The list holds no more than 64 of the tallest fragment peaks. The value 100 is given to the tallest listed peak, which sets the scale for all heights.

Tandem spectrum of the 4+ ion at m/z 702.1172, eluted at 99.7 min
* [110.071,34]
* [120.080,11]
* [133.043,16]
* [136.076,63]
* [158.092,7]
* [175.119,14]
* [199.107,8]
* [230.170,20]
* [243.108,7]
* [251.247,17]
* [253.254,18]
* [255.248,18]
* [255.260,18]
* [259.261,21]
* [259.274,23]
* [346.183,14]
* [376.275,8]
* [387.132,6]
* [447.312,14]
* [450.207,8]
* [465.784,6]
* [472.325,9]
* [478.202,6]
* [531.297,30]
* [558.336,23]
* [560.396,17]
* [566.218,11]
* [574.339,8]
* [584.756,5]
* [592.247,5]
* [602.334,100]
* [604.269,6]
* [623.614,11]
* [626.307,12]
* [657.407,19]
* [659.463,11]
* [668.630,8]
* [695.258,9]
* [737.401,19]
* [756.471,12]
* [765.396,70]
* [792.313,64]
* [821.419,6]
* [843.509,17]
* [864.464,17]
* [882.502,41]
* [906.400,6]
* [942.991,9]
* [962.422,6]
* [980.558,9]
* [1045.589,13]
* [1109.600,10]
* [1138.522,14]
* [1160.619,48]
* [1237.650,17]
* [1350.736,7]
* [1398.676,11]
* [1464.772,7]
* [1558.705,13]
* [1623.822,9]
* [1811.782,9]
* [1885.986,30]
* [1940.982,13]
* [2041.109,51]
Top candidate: [TMT6plex]-EATAYVPGEGHNLQEHSVVLVGGGR, 99%
Modifications: a TMT 6/10/11-plex tag on the N-terminus | Formula: C119[13C]4H194N35[15N]O39 | Precursor error: -0.4 ppm | Intensity explained: 46% | Bond coverage: 15 of 24 | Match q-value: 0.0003 | Neutral mass: 2804.440 Da | Order not fixed by the main ion series: E1-T3, P7-H11, L20-V21
Explained peaks: 110.071: imm H, 136.076: imm Y, 158.092: y1-NH3, 175.119: y1, 230.170: cleaved tag, 346.183: y4, 478.202: PGEGH internal, 531.297: b3, 558.336: y6, 574.339: a4, 592.247: PGEGHN internal, 602.334: b4, 657.407: y7, 737.401: a5, 756.471: y8, 765.396: b5, 821.419: y16-NH3 2+, 843.509: y9, 864.464: b6, 980.558: y10, 1109.600: y11, 1237.650: y12, 1350.736: y13, 1464.772: y14

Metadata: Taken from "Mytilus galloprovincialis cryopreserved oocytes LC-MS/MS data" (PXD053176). Species sampled: Mytilus galloprovincialis. Sample conditions: material: oocytes; multiplexed conditions: seawater control, DMSO 1.5 M, ethylene glycol 1.5 M, each cryoprotectant with flash freezing or monitored slow freezing; fraction: 3. The digesting enzyme was trypsin. What were the spectra measured on? LTQ Orbitrap Elite.